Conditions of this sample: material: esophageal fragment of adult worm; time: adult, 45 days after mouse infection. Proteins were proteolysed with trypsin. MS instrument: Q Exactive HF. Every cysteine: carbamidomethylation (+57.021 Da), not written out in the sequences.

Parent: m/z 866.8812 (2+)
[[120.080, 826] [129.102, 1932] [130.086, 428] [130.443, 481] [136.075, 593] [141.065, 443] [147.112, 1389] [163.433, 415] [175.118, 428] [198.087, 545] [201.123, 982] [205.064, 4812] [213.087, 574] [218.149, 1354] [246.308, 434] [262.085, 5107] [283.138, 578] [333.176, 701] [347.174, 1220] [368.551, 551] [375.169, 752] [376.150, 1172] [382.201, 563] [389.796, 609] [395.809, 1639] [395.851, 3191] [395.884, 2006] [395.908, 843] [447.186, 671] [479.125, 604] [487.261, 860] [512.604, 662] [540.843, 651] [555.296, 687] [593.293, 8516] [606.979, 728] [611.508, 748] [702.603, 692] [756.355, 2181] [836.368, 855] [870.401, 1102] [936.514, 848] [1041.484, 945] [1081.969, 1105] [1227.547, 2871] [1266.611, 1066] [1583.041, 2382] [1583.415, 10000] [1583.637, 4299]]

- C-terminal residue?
  Lysine, K.

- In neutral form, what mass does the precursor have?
  Using (m/z − 1.00728) × 2, the mass is 1731.748 Da.

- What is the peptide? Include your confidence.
  M[Oxidation]GGLMLEDNYPYDAK
Chance of being right: 0.99

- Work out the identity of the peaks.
  147.112 y1; 218.149 y2; 333.176 y3; 593.293 y5; 756.355 y6; 870.401 y7; 1227.547 y10; 205.064 b2; 262.085 b3; 375.169 b4; 129.102 y1-H2O; 130.086 y1-NH3; 201.123 y2-NH3; 141.065 b2-CH4SO; 198.087 b3-CH4SO; 555.296 b6-CH4SO; 347.174 a4; 376.150 int. PYD; 447.186 int. PYDA; 487.261 int. LMLE; 136.075 imm. Y